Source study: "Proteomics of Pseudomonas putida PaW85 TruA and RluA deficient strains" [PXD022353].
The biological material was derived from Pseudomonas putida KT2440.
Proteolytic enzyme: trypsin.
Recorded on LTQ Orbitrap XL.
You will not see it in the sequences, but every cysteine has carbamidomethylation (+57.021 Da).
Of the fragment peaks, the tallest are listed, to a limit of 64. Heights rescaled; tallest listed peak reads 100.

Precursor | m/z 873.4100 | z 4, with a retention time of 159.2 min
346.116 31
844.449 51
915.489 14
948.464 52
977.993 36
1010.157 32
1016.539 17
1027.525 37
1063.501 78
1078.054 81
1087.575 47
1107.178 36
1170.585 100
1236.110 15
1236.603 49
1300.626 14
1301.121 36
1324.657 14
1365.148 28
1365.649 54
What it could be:
  TAMCNALEEMGQTVEVHHHEVATAGQNEIGVK, 0.90
Elemental formula: C144H232N44O51S3; Backbone bonds with an ion: 11 of 31; Residues whose order the peaks leave open: T1-L7, G11-Q12, E15-V21, G25-K32
Ion assignments:
346.12	int. CNA
844.45	y8
915.49	y9
977.99	y18 2+
1016.54	y10
1027.53	y19 2+
1078.05	y20 2+
1087.58	y11
1170.59	y22 2+
1236.11	y23 2+
1300.63	y24 2+
1301.12	y24 2+ M+1
1365.15	y25 2+
1365.65	y25 2+ M+1